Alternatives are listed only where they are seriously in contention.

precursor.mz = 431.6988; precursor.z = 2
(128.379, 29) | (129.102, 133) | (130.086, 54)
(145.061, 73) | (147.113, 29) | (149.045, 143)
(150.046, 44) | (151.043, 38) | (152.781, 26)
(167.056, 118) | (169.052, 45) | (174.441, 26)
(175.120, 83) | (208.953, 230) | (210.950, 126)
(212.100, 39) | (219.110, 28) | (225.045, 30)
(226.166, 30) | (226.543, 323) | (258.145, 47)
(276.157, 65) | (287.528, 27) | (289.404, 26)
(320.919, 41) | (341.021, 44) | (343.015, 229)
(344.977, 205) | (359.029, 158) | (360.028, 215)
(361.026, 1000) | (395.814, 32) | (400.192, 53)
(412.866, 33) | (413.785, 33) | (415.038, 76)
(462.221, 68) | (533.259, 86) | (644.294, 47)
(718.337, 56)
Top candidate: GSGQAGEEK
Confidence: probable, 90%
Modified residues: none; Molecular formula: C33H55N11O16; Mass error: +0.3 ppm; Neutral mass: 861.383 Da
Fragment ions:
(128.379, 29) "unassigned" | (129.102, 133) "y1-H2O" | (130.086, 54) "y1-NH3"
(145.061, 73) "b2" | (147.113, 29) "y1" | (149.045, 143) "unassigned"
(150.046, 44) "unassigned" | (151.043, 38) "unassigned" | (152.781, 26) "unassigned"
(167.056, 118) "unassigned" | (169.052, 45) "unassigned" | (174.441, 26) "unassigned"
(175.120, 83) "unassigned" | (208.953, 230) "unassigned" | (210.950, 126) "unassigned"
(212.100, 39) "unassigned" | (219.110, 28) "unassigned" | (225.045, 30) "unassigned"
(226.166, 30) "unassigned" | (226.543, 323) "unassigned" | (258.145, 47) "y2-H2O"
(276.157, 65) "y2" | (287.528, 27) "unassigned" | (289.404, 26) "unassigned"
(320.919, 41) "unassigned" | (341.021, 44) "unassigned" | (343.015, 229) "unassigned"
(344.977, 205) "unassigned" | (359.029, 158) "unassigned" | (360.028, 215) "unassigned"
(361.026, 1000) "unassigned" | (395.814, 32) "unassigned" | (400.192, 53) "unassigned"
(412.866, 33) "unassigned" | (413.785, 33) "unassigned" | (415.038, 76) "unassigned"
(462.221, 68) "y4" | (533.259, 86) "y5" | (644.294, 47) "y6-NH3"
(718.337, 56) "y7"

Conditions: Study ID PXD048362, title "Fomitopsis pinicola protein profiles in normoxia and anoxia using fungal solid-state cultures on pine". Biological source: Fomitopsis pinicola. The protein sample was treated with trypsin for digestion. The instrument used was Orbitrap Exploris 480.